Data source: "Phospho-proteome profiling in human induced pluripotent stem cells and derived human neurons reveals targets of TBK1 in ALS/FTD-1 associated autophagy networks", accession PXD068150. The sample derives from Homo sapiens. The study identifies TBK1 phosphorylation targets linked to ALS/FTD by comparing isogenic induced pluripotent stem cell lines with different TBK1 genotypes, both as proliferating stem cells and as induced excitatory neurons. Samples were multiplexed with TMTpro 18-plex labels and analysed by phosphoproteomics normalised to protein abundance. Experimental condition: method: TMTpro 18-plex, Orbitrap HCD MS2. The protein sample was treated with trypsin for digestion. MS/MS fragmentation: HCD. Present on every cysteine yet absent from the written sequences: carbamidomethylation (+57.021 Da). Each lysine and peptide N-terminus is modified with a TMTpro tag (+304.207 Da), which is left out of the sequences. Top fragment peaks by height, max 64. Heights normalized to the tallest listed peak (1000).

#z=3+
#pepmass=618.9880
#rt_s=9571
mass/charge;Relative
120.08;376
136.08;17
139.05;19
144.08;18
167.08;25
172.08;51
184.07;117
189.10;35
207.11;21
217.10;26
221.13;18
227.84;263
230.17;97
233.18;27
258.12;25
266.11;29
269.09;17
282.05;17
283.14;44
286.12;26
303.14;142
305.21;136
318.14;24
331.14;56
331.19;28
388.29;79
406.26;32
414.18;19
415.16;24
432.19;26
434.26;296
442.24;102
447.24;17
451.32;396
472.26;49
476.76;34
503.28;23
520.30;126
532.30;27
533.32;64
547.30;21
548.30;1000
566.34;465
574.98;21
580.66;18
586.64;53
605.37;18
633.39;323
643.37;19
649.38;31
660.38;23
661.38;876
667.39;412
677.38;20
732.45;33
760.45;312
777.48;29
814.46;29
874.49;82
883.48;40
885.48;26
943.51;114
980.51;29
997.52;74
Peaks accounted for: 120.08: F immonium, 282.05: internal NS(ph), 305.21: intact tag, 406.26: a1, 434.26: b1, 442.24: y5-H3PO4²⁺, 451.32: y1, 520.30: a2, 548.30: b2, 566.34: y2, 633.39: a3, 643.37: b3-H2O, 649.38: y3-H2O, 661.38: b3, 667.39: y3, 732.45: a4, 760.45: b4, 814.46: y4, 874.49: b5, 883.48: y5-H3PO4, 943.51: b6-H3PO4, 997.52: y6-H3PO4
Putative peptide: ENIVNS(ph)FTDK [99%]
Modified residues: phosphorylation on S6
Chemical formula: C66[13C]14H130N15[15N]4O28P
Monoisotopic mass: 1853.9421 Da
Precursor mass error: +0.0 ppm
Backbone bonds with an ion: 9 of 9
Taxon: Homo sapiens
Neutral mass: 1853.942 Da